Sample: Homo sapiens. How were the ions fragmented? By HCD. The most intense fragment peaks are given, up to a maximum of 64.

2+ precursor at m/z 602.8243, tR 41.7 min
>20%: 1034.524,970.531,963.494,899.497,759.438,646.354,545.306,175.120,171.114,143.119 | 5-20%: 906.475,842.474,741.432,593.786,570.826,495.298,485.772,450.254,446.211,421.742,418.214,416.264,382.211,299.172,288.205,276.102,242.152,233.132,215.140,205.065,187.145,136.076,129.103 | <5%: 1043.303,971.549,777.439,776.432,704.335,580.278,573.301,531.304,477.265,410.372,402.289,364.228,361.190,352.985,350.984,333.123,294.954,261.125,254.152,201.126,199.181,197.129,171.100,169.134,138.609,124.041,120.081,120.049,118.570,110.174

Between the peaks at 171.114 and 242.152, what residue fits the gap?
Difference 71.038, in line with alanine (A) (residue mass 71.037).

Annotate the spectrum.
[(175.120, "y1 +R"), (288.205, "y2 +L"), (416.264, "y3 +Q"), (545.306, "y4 +E"), (646.354, "y5 +T"), (759.438, "y6 +L"), (906.475, "y7 +M(+15.99)"), (963.494, "y8 +G"), (1034.524, "y9 +A"), (171.114, "b2 +GL"), (242.152, "b3 +A"), (299.172, "b4 +G"), (446.211, "b5 +M(+15.99)"), (741.432, "y6-H2O"), (842.474, "y7-CH4SO"), (899.497, "y8-CH4SO"), (970.531, "y9-CH4SO"), (382.211, "b5-CH4SO"), (495.298, "b6-CH4SO"), (143.119, "a2"), (418.214, "a5"), (570.826, "prec-CH4SO^2"), (187.145, "internal LT-CO"), (197.129, "internal LT-H2O"), (205.065, "internal GM(+15.99)"), (215.140, "internal LT"), (276.102, "internal AGM(+15.99)")]

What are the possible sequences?
GLAGM(+15.99)LTEQLR (99%)

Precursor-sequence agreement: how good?
The theoretical value, m/z 602.8214, yields a relative error of +4.9 ppm.